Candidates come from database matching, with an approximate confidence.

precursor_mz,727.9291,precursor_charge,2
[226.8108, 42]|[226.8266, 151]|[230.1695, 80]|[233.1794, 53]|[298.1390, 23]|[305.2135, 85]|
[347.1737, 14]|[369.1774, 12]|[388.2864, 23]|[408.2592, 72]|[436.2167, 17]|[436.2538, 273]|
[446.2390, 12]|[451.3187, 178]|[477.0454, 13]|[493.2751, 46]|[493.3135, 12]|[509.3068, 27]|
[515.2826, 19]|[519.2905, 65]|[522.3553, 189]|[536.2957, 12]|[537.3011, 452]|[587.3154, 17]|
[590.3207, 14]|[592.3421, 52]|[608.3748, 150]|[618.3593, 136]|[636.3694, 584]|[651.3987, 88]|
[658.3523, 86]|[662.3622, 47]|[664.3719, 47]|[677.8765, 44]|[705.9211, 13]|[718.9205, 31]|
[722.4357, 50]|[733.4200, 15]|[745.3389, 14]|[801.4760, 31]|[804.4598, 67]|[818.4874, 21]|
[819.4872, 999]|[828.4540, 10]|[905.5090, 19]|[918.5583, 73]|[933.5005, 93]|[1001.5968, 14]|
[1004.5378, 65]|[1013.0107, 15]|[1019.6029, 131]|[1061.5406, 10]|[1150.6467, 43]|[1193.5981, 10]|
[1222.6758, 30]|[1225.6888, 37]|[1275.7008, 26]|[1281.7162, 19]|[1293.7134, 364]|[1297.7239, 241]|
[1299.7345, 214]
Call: (+304.21)-MTVPAEAK(+304.21) (prob. 99%)
Molecular formula: C52[13C]14H113N11[15N]4O18S
Theoretical neutral mass: 1453.8460 Da
Error: -1.6 ppm
Explained intensity: 68%
Cleavages seen: 7 of 7
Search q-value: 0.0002
Source protein: Lipopolysaccharide biosynthesis protein (rffA, Q6MLY2)
Species: Bdellovibrio bacteriovorus
Precursor neutral mass: 1453.844 Da
Stretches of unproven order: none
Peak assignments:
internal PAE: 298.1390
cleaved tag: 305.2135
internal PAEA: 369.1774
a1+: 408.2592
b1+: 436.2538
y1+: 451.3187
a2+: 509.3068
b2-H2O+: 519.2905
y2+: 522.3553
b2+: 537.3011
a3+: 608.3748
b3-H2O+: 618.3593
b3+: 636.3694
y3+: 651.3987
precursor-H2O++: 718.9205
y4+: 722.4357
b4+: 733.4200
y5-H2O+: 801.4760
b5+: 804.4598
y5+: 819.4872
a6+: 905.5090
y6+: 918.5583
b6+: 933.5005
y7-H2O+: 1001.5968
b7+: 1004.5378
y7+: 1019.6029

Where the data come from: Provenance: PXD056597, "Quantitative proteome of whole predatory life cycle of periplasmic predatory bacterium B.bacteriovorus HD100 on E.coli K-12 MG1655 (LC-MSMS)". Biological source: Bdellovibrio bacteriovorus HD100. Recorded for this sample: strain: HD100 and K-12 MG1655; material: cell pellet; genotype: wild type; medium: Ca/HEPES buffer. Digested with trypsin. Instrument = Orbitrap Fusion Lumos.